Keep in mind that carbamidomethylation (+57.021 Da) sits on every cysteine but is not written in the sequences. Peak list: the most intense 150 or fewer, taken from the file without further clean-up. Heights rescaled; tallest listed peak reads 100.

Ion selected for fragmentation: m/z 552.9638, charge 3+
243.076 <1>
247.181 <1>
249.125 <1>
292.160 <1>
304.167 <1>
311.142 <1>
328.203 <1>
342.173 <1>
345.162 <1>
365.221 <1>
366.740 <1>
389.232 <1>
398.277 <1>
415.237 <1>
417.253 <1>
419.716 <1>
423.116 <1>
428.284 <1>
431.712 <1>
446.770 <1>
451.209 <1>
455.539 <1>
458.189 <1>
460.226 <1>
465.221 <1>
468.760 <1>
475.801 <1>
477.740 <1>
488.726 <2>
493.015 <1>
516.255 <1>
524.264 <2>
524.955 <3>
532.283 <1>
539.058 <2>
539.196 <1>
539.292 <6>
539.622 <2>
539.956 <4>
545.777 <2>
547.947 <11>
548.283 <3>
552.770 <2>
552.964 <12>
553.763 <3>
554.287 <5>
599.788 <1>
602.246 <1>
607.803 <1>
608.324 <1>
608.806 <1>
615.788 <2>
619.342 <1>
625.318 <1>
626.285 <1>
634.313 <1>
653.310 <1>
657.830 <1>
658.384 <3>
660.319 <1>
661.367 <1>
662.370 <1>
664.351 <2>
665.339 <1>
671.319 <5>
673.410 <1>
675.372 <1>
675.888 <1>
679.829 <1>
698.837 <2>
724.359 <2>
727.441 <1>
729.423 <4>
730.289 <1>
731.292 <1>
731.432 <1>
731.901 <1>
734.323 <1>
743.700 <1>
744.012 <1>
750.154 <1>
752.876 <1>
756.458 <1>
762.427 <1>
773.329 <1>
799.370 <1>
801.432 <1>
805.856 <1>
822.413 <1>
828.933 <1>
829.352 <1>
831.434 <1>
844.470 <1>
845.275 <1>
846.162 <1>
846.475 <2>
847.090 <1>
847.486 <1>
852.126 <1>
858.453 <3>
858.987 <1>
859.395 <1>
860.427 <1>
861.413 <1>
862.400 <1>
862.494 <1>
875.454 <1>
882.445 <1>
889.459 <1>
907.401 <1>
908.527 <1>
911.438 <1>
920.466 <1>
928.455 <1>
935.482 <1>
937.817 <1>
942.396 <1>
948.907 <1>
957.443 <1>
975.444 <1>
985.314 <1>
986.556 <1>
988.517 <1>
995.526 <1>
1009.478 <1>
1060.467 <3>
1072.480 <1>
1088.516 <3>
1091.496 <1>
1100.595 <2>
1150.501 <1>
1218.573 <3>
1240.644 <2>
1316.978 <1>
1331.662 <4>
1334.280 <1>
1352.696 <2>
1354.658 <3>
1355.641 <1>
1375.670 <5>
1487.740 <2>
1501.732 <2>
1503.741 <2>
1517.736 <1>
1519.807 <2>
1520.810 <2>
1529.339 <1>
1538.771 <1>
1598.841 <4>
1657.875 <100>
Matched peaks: {"658.384": "y5", "729.423": "y6", "365.221": "y6 2+", "858.453": "y7", "986.556": "y8", "731.901": "y12 2+", "1519.807": "y13", "671.319": "b6", "928.455": "b8", "1240.644": "b11", "653.310": "b6-H2O", "911.438": "b8-NH3", "552.964": "p 3+", "828.933": "p 2+", "1520.810": "y13 13C"}
Possible identities: {"HGDFTIKEAQLLER": "90%"}
Formula: C73H117N21O23; Calculated mass: 1655.8631 Da; Explained intensity: 13%

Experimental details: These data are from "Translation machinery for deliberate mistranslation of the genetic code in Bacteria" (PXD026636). The sample analysed here came from Escherichia coli. Affinity-purified GFP-mCherry from E. coli; reduction, alkylation, trypsin and chymotrypsin digestion; nanoElute nanoLC on 15 cm C18 column, 21 min gradient; timsTOF Pro with trapped ion mobility. Recorded for this sample: material: affinity-purified GFP-mCherry reporter protein; extract: trypsin and chymotrypsin digest. For digestion, trypsin was used. Data acquired on timsTOF Pro.